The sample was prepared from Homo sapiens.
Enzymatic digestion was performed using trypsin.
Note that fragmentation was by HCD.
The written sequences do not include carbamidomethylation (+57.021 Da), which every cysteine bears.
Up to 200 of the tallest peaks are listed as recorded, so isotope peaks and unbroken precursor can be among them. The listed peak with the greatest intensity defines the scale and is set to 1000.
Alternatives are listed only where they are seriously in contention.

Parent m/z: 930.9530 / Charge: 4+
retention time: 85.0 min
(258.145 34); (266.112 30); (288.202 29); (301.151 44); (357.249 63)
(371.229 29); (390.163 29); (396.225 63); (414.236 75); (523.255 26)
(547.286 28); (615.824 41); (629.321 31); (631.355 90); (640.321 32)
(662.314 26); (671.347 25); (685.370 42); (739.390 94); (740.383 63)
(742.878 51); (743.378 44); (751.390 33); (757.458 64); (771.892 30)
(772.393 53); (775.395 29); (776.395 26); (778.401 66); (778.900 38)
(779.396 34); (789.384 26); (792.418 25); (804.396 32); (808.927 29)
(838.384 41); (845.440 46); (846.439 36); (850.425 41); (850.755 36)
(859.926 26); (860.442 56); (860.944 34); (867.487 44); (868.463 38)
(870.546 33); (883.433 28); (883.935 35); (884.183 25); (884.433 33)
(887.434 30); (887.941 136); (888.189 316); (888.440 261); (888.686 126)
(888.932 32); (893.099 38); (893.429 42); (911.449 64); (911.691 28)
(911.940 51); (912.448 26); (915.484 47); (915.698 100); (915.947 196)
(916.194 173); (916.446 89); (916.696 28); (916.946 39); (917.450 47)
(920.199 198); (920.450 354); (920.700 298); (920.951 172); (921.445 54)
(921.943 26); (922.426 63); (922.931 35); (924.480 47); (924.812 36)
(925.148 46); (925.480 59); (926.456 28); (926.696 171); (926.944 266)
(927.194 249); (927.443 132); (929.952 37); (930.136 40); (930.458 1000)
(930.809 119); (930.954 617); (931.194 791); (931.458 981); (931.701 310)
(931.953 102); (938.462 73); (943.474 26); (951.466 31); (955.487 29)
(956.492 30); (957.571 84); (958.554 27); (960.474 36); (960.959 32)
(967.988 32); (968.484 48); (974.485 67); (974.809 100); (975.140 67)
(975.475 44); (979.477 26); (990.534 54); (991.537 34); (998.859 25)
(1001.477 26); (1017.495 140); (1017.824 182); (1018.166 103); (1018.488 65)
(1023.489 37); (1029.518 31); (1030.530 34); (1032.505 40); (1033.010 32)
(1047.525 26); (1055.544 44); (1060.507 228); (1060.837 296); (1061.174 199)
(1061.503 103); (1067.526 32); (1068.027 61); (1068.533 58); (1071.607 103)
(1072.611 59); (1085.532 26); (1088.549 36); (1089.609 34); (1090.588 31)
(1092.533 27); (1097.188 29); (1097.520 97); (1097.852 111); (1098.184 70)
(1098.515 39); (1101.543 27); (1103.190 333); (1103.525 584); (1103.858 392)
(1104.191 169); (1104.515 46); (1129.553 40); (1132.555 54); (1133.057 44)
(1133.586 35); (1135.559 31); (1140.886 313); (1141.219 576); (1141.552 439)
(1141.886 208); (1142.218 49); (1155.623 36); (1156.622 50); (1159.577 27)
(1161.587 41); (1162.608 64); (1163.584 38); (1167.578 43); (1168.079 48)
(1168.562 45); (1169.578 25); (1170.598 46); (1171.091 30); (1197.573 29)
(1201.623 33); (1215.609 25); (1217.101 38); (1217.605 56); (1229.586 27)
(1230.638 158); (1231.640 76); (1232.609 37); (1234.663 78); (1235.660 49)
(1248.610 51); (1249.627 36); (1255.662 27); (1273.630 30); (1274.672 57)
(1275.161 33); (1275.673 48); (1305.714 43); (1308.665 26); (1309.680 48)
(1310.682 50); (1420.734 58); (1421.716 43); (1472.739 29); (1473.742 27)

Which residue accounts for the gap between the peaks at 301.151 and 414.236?
The residue mass of leucine or isoleucine (L/I) is 113.084, which matches the gap of 113.085.

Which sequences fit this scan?
1. [Carbamyl]-EKLQEEMLQREEAENTLQSFRQDVDNASLAR - 95%

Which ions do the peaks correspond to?
301.15 [b2], 396.23 [b3-18], 414.24 [b3], 631.36 [y6], 671.35 [b5], 845.44 [y8], 846.44 [y8 iso1], 850.43 [y22^3], 850.76 [y22^3 iso1], 860.44 [y15^2], 860.94 [y15^2 iso1], 887.94 [y30^4], 888.19 [y30^4 iso1], 888.44 [y30^4 iso2], 888.69 [y30^4 iso3], 893.10 [y23^3], 893.43 [y23^3 iso1], 926.46 [parent-18^4], 926.70 [parent-17^4], 926.94 [parent-17^4 iso1], 927.19 [parent-17^4 iso2], 927.44 [parent-17^4 iso3], 930.95 [parent^4], 960.47 [y9], 967.99 [y17^2], 968.48 [y17^2 iso1], 974.49 [y25^3], 1001.48 [b16^2], 1017.50 [y26^3], 1017.82 [y26^3 iso1], 1018.17 [y26^3 iso2], 1023.49 [y18-18^2], 1032.51 [y18^2], 1033.01 [y18^2 iso1], 1060.51 [y27^3], 1060.84 [y27^3 iso1], 1061.17 [y27^3 iso2], 1061.50 [y27^3 iso3], 1068.03 [y19^2], 1068.53 [y19^2 iso1], 1088.55 [y10], 1103.19 [y28^3], 1103.53 [y28^3 iso1], 1103.86 [y28^3 iso2], 1104.19 [y28^3 iso3], 1132.56 [y20^2], 1133.06 [y20^2 iso1], 1140.89 [y29^3], 1141.22 [y29^3 iso1], 1141.55 [y29^3 iso2], 1141.89 [y29^3 iso3]